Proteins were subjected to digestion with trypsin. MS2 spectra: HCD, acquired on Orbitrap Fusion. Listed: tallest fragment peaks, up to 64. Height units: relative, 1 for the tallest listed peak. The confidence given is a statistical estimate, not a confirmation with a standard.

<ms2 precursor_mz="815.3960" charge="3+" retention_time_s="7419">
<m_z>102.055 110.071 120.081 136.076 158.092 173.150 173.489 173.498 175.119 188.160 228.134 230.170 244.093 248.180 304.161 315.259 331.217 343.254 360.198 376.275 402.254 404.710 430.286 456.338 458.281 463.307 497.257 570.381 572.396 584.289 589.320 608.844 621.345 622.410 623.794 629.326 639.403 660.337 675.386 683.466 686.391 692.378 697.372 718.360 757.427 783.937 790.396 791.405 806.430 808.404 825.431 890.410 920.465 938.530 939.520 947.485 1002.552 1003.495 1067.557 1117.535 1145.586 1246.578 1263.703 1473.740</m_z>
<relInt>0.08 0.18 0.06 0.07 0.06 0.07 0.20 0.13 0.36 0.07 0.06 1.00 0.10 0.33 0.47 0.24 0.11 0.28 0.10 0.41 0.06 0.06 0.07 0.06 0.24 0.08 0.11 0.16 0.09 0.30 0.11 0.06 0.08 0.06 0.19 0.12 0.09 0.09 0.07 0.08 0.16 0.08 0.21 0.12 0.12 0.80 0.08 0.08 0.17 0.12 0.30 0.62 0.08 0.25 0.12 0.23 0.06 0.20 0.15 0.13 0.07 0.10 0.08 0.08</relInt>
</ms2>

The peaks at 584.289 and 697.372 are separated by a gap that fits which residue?
The gap equals 113.083 and corresponds to leucine or isoleucine (L/I), which has a residue mass of 113.084.

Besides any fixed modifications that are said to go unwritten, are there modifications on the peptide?
Yes. Reportable: a TMT 6/10/11-plex tag on the N-terminus and succinylation on K1.

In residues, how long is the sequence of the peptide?
It has 18 residues.

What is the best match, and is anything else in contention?
[+229.1629]-K[+100.0160]MEGDLNEMEIQLSHANR (strong)

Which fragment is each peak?
175.119 y1
360.198 y3
497.257 y4
584.289 y5
697.372 y6
825.431 y7
1067.557 y9
458.281 b1
589.320 b2
718.360 b3
890.410 b5
1003.495 b6
1117.535 b7
1246.578 b8
623.794 b8^2+
158.092 y1-NH3
808.404 y7-NH3
404.710 y7-NH3^2+
430.286 a1
102.055 immonium E
110.071 immonium H
230.170 tag ion

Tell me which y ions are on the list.
y1, y3, y4, y5, y6, y7 and y9.

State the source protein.
Myosin-7 (MYH7, P79293), residues 1617 to 1634 (not unique: other genes encoding it, 17).

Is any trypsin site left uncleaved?
No missed sites.